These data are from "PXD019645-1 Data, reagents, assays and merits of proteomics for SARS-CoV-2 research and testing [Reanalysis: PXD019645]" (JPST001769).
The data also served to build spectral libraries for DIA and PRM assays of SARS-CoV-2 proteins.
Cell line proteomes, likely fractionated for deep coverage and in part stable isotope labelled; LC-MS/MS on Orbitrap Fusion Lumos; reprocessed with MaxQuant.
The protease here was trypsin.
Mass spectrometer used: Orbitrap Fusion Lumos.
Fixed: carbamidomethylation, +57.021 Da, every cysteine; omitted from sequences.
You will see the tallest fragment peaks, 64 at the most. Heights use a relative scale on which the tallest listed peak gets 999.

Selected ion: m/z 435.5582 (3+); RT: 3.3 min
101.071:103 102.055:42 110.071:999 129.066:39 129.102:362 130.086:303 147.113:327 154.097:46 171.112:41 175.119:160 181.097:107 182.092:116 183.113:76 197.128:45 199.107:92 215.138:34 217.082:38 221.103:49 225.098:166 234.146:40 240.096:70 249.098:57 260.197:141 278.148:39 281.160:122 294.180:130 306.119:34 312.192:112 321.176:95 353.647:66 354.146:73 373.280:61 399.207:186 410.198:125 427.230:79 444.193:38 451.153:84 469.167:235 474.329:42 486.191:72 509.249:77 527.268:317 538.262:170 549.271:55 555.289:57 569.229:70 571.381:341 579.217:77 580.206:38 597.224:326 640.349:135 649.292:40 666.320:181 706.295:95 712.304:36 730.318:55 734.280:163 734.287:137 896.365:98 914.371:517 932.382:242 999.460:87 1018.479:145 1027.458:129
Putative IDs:
#1 HSEDQHPTILK | high
Chemical formula: C56H89N17O19
Matched intensity: 61%
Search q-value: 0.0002
Observed mass: 1303.653 Da
Ions assigned: 147.11 is y1, 260.20 is y2, 373.28 is y3, 474.33 is y4, 571.38 is y5, 225.10 is b2, 469.17 is b4, 597.22 is b5, 734.29 is b6, 932.38 is b8, 129.10 is y1-H2O, 130.09 is y1-NH3, 451.15 is b4-H2O, 579.22 is b5-H2O, 914.37 is b8-H2O, 1027.46 is b9-H2O, 569.23 is a5, 171.11 is int. PT-CO, 181.10 is int. PT-H2O, 197.13 is int. TI-H2O, 199.11 is int. PT, 215.14 is int. TI, 217.08 is int. SE, 294.18 is int. PTI-H2O, 312.19 is int. PTI, 101.07 is Q immonium, 102.06 is E immonium, 110.07 is H immonium